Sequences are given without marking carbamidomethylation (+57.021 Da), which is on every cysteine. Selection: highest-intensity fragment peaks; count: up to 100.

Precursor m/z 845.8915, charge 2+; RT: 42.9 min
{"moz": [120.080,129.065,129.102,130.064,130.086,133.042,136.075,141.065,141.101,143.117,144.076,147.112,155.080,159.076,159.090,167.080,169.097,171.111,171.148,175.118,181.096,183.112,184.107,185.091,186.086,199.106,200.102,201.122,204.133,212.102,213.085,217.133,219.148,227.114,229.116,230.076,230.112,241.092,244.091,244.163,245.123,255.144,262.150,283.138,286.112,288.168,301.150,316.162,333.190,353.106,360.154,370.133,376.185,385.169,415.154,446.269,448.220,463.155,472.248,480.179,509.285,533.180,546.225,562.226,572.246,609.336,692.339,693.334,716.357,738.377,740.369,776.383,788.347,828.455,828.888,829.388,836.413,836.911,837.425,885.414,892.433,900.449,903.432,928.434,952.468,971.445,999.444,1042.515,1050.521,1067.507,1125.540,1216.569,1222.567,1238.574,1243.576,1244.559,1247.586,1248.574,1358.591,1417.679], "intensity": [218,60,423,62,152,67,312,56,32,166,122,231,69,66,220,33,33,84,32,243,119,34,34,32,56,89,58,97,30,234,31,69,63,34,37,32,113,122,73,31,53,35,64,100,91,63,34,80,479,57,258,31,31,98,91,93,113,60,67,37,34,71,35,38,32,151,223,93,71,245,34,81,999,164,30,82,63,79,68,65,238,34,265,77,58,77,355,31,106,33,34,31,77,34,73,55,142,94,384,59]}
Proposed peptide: SRVESNDPNPFDWK [99%]
Share of listed intensity explained: 43% | Bonds covered: 7 of 13 | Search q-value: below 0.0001 | Source protein: Redoxin domain-containing protein (PTTT1_LOCUS50639, A0A8J9TMY5) | Protein's organism: Phaeodactylum tricornutum | Precursor neutral mass: 1689.768 Da | Order not shown by the fragments: S1-E4, S5-D7, P10-F11
Marked peaks: 120.080: imm F; 129.102: y1-H2O; 130.086: y1-NH3; 147.112: y1; 159.090: imm W; 227.114: b2-NH3; 316.162: y2-NH3; 333.190: y2; 360.154: int. PFD; 448.220: y3; 472.248: b4; 692.339: y5; 788.347: b7; 885.414: b8; 903.432: y7; 971.445: a9; 999.444: b9; 1243.576: b11; 1358.591: b12

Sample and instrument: organism=Phaeodactylum tricornutum. Sample conditions: material: cells. Proteolysis was carried out with trypsin. Spectra were acquired on Q Exactive Plus.